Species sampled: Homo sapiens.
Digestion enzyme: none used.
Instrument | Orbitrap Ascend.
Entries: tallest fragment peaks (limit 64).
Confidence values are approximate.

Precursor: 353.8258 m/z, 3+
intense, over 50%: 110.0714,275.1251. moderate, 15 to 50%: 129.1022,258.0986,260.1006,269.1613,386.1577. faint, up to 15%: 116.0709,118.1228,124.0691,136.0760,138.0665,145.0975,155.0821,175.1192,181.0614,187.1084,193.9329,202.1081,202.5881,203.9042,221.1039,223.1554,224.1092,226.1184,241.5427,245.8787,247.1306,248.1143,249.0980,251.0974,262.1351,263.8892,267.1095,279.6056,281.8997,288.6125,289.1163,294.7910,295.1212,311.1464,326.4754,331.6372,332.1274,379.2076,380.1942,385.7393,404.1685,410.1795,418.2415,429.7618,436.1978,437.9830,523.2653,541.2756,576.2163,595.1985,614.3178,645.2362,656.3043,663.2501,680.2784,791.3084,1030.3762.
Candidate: HHEDGSQHI [very strong, 99%]
Mods: none | Calculated monoisotopic mass: 1058.4530 Da | Precursor error: +2.5 ppm | Matched intensity: 61% | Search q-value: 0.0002 | Protein's organism: Homo sapiens | Precursor neutral mass: 1058.456 Da | Stretches of unproven order: H8-I9
Peak assignments: y2 at 269.1613, y5 at 541.2756, y6 at 656.3043, b2 at 275.1251, b2++ at 138.0665, b3 at 404.1685, b3++ at 202.5881, b4++ at 260.1006, b5 at 576.2163, b5++ at 288.6125, b6 at 663.2501, b6++ at 332.1274, b7 at 791.3084, y3-H2O at 379.2076, y3-NH3 at 380.1942, y5-H2O at 523.2653, y5-H2O++ at 262.1351, b3-H2O at 386.1577, b4-H2O++ at 251.0974, b5-H2O++ at 279.6056, b6-H2O at 645.2362, a2 at 247.1306, int HE-H2O at 249.0980, int HE at 267.1095, int GSQH at 410.1795, imm H at 110.0714